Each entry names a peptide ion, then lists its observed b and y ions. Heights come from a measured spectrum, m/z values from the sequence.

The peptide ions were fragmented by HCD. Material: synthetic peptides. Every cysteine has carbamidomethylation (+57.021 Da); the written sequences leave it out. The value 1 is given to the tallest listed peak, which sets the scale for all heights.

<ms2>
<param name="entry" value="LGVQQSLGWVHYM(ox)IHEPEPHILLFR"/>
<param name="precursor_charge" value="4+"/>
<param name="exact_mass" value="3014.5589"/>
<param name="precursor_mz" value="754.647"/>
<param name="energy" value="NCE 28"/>
<mz_array>171.11 175.12 270.18 322.19 398.24 399.75 435.27 448.28 526.30 561.33 603.32 604.32 613.33 625.85 632.31 650.00 661.44 684.86 694.38 740.03 745.05 758.37 764.06 783.44 785.72 801.75 824.44 830.76 873.45 883.45 895.55 905.97 916.14 947.97 949.16 968.17 969.52 974.50 1024.03 1061.01 1121.65 1245.64 1250.69</mz_array>
<intensity_array>0.24 0.07 0.26 0.03 0.34 0.07 0.07 1.00 0.17 0.63 0.04 0.03 0.11 0.05 0.06 0.20 0.19 0.03 0.13 0.04 0.16 0.03 0.74 0.08 0.06 0.32 0.11 0.92 0.64 0.08 0.22 0.12 0.26 0.13 0.04 0.17 0.05 0.19 0.09 0.18 0.31 0.04 0.05</intensity_array>
<ann>"b2" "y1" "b3" "y2" "b4" "y6²⁺" "y3" "y7²⁺" "b5" "y9²⁺" "b11²⁺" "y14³⁺" "b6" "y10²⁺" "b16³⁺" "y15³⁺" "y5" "b12²⁺" "y11²⁺" "b19³⁺" "y17³⁺" "b13²⁺" "y18³⁺" "b8" "b20³⁺" "y19³⁺" "y13²⁺" "y20³⁺" "y21³⁺" "b15²⁺" "y7" "y14²⁺" "y22³⁺" "b16²⁺" "y23³⁺" "y24³⁺" "b9" "y15²⁺" "y16²⁺" "b18²⁺" "y9" "y20²⁺" "y10"</ann>
</ms2>

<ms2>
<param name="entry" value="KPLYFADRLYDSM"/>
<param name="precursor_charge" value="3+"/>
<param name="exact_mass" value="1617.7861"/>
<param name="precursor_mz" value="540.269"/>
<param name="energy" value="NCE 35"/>
<mz_array>150.06 226.15 237.09 339.24 352.12 496.27 502.30 552.81 634.35 649.37 691.86 735.37 784.37 835.43 899.39 970.43</mz_array>
<intensity_array>1.00 0.17 0.31 0.13 0.01 0.16 0.23 0.12 0.14 0.12 0.64 0.25 0.01 0.03 0.02 0.02</intensity_array>
<ann>"y1" "b2" "y2" "b3" "y3" "b8²⁺" "b4" "b9²⁺" "b10²⁺" "b5" "b11²⁺" "b12²⁺" "y6" "b7" "y7" "y8"</ann>
</ms2>

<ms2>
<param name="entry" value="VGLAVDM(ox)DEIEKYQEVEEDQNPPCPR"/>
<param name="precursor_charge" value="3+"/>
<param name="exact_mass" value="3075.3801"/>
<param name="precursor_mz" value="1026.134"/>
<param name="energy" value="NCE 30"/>
<mz_array>157.10 175.12 270.18 272.17 313.66 341.22 432.20 440.29 529.26 555.31 626.31 740.35 740.36 817.38 868.41 868.91 918.44 944.93 946.42 983.44 1009.45 1059.50 1065.99 1112.48 1130.51 1169.03 1188.03 1188.55 1241.52 1261.54 1316.64 1319.06 1340.59 1368.59 1404.11 1451.64 1469.63 1597.69 1607.76 1760.75</mz_array>
<intensity_array>0.03 0.03 0.24 0.18 0.10 0.28 0.03 0.06 0.16 0.03 1.00 0.18 0.18 0.02 0.16 0.01 0.02 0.03 0.03 0.15 0.02 0.03 0.03 0.16 0.01 0.01 0.01 0.07 0.21 0.04 0.01 0.08 0.10 0.04 0.02 0.02 0.07 0.05 0.02 0.03</intensity_array>
<ann>"b2" "y1" "b3" "y2" "y5²⁺" "b4" "y3" "b5" "y4" "b6" "y5" "y6" "b13²⁺" "b8" "y7" "b15²⁺" "b16²⁺" "y15²⁺" "b9" "y8" "y16²⁺" "b10" "y17²⁺" "y9" "y18²⁺" "b20²⁺" "y19²⁺" "b11" "y10" "y20²⁺" "b12" "y21²⁺" "y11" "y22²⁺" "y23²⁺" "b25²⁺" "y12" "y13" "b14" "y14"</ann>
</ms2>

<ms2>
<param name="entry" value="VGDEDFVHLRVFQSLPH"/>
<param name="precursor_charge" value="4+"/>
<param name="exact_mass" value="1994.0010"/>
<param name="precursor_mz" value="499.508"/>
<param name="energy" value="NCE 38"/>
<mz_array>156.08 157.10 253.13 272.12 366.21 411.90 444.92 453.25 492.27 493.95 506.74 548.82 575.30 581.30 584.79 613.64 617.35 663.26 666.88 728.37 740.41 797.93 827.44 862.45 983.54 1096.63 1233.69</mz_array>
<intensity_array>0.94 0.05 1.00 0.02 0.03 0.08 0.01 0.03 0.04 0.02 0.02 0.10 0.01 0.01 0.02 0.01 0.13 0.02 0.06 0.03 0.04 0.03 0.01 0.02 0.02 0.02 0.01</intensity_array>
<ann>"y1" "b2" "y2" "b3" "y3" "y10³⁺" "y11³⁺" "y4" "y8²⁺" "y12³⁺" "b9²⁺" "y9²⁺" "y14³⁺" "y5" "b10²⁺" "y15³⁺" "y10²⁺" "b6" "y11²⁺" "y6" "y12²⁺" "y13²⁺" "y7" "y14²⁺" "y8" "y9" "y10"</ann>
</ms2>

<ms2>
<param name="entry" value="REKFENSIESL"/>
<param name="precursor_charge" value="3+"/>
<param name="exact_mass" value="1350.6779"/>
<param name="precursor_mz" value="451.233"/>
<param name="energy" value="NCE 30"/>
<mz_array>132.10 219.13 286.15 345.68 402.70 414.25 446.22 502.76 561.31 567.28 690.36 804.40 891.43 1004.52</mz_array>
<intensity_array>1.00 0.64 0.07 0.02 0.07 0.06 0.23 0.14 0.04 0.11 0.10 0.09 0.09 0.02</intensity_array>
<ann>"y1" "y2" "b2" "b5²⁺" "b6²⁺" "b3" "b7²⁺" "b8²⁺" "b4" "b9²⁺" "b5" "b6" "b7" "b8"</ann>
</ms2>